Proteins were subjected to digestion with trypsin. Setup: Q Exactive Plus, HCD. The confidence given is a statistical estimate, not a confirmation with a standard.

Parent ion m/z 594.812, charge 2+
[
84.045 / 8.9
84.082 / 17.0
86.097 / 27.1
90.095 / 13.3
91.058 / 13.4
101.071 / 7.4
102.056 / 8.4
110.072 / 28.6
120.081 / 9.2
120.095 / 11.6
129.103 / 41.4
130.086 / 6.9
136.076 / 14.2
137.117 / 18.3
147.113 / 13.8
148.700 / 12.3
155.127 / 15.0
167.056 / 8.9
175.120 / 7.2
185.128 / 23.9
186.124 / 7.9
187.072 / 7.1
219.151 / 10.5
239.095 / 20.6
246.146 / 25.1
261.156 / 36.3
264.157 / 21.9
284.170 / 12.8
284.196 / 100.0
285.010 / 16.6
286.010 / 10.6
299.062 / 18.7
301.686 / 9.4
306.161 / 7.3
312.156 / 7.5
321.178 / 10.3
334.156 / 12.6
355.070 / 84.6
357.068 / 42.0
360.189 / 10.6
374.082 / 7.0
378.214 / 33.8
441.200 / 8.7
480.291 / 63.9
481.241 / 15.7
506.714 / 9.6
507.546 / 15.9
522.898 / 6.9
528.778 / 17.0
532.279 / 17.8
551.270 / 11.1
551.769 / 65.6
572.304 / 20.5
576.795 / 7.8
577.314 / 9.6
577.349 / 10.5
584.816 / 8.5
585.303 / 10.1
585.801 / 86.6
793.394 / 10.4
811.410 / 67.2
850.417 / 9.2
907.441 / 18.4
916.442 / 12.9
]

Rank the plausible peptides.
GGPR[Label:13C(6)15N(4)]PGGFGGGPR[Label:13C(6)15N(4)] 99%

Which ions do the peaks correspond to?
immonium F 120.081
y1 185.128
b4 378.214
b6 532.279
precursor-H2O^2 585.801
b9 793.394
y9 811.410
b10 850.417
b11 907.441

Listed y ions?
y1 and y9.

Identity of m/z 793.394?
m/z 793.394 is b9: the first 9 residues (GGPRPGGFG), charge 1+.

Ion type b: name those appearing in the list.
b4, b6, b9, b10 and b11.

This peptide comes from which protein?
LD07162p (vig, Q9V426), residues 388 to 400.